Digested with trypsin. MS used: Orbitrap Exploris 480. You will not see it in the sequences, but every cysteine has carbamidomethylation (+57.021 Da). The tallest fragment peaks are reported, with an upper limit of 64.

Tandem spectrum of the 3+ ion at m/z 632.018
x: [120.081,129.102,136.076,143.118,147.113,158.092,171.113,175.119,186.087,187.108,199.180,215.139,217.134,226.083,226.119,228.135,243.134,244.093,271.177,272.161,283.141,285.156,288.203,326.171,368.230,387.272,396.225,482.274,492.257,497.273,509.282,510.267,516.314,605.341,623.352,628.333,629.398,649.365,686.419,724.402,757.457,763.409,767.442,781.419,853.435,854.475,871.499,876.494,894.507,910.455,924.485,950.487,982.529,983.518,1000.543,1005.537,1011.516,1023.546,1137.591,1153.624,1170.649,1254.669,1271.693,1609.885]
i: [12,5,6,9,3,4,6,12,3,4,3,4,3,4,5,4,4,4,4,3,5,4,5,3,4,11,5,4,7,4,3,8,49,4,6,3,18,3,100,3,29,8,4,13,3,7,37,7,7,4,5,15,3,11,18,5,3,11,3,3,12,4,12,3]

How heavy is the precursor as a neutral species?
First m/z − 1.00728, then × 3: 1893.032 Da.

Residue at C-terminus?
R (arginine).

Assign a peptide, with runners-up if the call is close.
GGIGPGAITGLENAGIEVLR
Posterior probability: 0.99

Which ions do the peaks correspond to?
175.119: y1
288.203: y2
387.272: y3
516.314: y4
629.398: y5
686.419: y6
757.457: y7
871.499: y8
1000.543: y9
1170.649: y11
1271.693: y12
1609.885: y16
228.135: b3
285.156: b4
510.267: b7
623.352: b8
724.402: b9
781.419: b10
894.507: b11
1023.546: b12
1137.591: b13
158.092: y1-NH3
271.177: y2-NH3
854.475: y8-NH3
982.529: y9-H2O
983.518: y9-NH3
1153.624: y11-NH3
1254.669: y12-NH3
492.257: b7-H2O
605.341: b8-H2O
763.409: b10-H2O
876.494: b11-H2O
1005.537: b12-H2O
482.274: a7
143.118: int. GI-CO
171.113: int. GI
186.087: int. NA
215.139: int. IT
226.083: int. EN-H2O
226.119: int. PGA
243.134: int. LE
244.093: int. EN
272.161: int. ITG
283.141: int. GPGA
497.273: int. PGAITG

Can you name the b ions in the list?
b3, b4, b7, b8, b9, b10, b11, b12 and b13.

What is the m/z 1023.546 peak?
The peak at m/z 1023.546 is the ion b12, which here means the first 12 residues (GGIGPGAITGLE), charge 1+.

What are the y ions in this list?
y1, y2, y3, y4, y5, y6, y7, y8, y9, y11, y12 and y16.